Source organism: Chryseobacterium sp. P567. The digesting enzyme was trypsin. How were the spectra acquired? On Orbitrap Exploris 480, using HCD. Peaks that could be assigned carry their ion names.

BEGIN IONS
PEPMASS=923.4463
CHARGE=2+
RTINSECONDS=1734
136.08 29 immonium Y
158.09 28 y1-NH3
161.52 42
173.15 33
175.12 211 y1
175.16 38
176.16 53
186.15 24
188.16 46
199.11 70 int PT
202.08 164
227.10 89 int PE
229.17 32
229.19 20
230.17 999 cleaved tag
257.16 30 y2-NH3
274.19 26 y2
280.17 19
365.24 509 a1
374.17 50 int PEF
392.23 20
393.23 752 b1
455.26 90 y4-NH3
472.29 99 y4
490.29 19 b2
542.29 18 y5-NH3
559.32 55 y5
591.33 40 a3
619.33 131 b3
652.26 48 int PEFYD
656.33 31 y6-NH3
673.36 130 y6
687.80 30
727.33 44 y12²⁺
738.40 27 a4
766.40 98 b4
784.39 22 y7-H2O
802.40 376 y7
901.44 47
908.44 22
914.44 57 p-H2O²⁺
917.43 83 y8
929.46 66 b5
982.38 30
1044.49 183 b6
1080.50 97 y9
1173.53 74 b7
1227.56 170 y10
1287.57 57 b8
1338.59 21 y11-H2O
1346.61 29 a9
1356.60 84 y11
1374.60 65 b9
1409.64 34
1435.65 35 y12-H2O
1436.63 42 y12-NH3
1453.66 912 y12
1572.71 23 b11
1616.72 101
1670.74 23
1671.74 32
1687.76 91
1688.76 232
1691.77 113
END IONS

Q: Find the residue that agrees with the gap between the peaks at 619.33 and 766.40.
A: The difference is 147.07, which corresponds to phenylalanine (F), residue mass 147.07.

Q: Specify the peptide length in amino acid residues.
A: The peptide has 13 residues.

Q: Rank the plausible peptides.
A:
#1 (+229.16)-YPEFYDENSPTVR, probability 99%

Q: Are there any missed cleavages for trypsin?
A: The peptide contains none.

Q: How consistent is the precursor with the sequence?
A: The calculated value is m/z 923.4465, and the resulting error is -0.2 ppm.

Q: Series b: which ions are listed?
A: b1, b2, b3, b4, b5, b6, b7, b8, b9 and b11.

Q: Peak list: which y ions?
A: y1, y2, y4, y5, y6, y7, y8, y9, y10, y11 and y12.